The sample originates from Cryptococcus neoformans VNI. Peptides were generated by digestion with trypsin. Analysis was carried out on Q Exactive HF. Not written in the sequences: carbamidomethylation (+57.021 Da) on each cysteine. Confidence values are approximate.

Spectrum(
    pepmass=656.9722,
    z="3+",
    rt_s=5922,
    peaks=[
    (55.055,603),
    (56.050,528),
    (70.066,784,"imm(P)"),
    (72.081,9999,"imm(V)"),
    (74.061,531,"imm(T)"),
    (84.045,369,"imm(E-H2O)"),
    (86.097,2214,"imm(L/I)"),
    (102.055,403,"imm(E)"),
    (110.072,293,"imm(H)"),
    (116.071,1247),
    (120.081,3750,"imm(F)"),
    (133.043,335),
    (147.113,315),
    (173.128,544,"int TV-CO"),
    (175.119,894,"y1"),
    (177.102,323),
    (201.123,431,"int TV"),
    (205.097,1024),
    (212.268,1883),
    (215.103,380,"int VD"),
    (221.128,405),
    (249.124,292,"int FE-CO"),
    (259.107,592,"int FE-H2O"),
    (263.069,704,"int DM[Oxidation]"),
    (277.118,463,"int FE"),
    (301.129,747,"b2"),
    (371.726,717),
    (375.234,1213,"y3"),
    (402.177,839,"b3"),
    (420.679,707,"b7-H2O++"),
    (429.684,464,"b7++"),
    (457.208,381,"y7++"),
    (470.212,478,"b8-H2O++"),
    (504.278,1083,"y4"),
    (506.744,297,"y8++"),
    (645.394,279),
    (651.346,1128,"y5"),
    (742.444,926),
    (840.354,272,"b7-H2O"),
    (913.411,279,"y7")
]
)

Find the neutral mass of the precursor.
1967.895 Da, calculated as (m/z − 1.00728) × 3.

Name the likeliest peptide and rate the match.
YHTPEETVVDM[Oxidation]FESLR
Posterior probability: 99%

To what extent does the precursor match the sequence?
Error +0.6 ppm vs. calculated m/z 656.9718.

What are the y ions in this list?
y1, y3, y4, y5, y7 and y8.